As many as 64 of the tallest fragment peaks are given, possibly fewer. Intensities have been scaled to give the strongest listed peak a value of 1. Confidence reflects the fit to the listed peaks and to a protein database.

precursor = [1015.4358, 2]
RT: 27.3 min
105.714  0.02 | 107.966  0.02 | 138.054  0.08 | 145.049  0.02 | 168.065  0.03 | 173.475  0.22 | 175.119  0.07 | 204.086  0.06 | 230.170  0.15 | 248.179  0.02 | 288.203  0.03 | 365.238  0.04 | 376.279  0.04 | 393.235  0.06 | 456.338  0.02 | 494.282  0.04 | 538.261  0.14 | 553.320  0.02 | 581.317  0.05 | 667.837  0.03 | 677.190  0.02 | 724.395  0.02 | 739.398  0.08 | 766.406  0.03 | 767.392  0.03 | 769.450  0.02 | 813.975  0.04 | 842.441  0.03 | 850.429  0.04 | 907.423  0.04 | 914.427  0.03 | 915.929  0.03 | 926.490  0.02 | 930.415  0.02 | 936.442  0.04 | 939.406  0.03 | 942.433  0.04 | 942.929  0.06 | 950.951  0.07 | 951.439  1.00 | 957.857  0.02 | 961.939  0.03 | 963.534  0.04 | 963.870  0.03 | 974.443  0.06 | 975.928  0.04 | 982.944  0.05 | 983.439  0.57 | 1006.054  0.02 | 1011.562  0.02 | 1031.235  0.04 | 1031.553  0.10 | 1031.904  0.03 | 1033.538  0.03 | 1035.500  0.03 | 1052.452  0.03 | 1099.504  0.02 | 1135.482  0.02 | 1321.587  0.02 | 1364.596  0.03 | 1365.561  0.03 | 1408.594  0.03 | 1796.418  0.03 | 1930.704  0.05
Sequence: (tmt)-YTSWM(ox)NAM(ox)MDSFER
Conf.: low, 50%
Runners-up: (tmt)-YTSWM(ox)NAMM(ox)DSFER (low, 40%)
Localization is not certain.
Measured neutral mass: 2028.857 Da
Annotation (first sequence): 175.119 [y1] | 538.261 [y4] | 393.235 [b1] | 494.282 [b2] | 581.317 [b3] | 767.392 [b4] | 914.427 [b5] | 1099.504 [b7] | 1052.452 [y9-CH4SO] | 850.429 [b5-CH4SO] | 365.238 [a1] | 553.320 [a3] | 739.398 [a4] | 983.439 [p-CH4SO^2] | 230.170 [whole tag]

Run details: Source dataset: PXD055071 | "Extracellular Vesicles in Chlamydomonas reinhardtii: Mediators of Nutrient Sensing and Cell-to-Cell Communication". The sample is from Chlamydomonas reinhardtii. Recorded for this sample: material: extracellular vesicles from culture medium. Proteins were proteolysed with trypsin. Fragmentation was carried out by HCD, with Orbitrap Fusion as the instrument.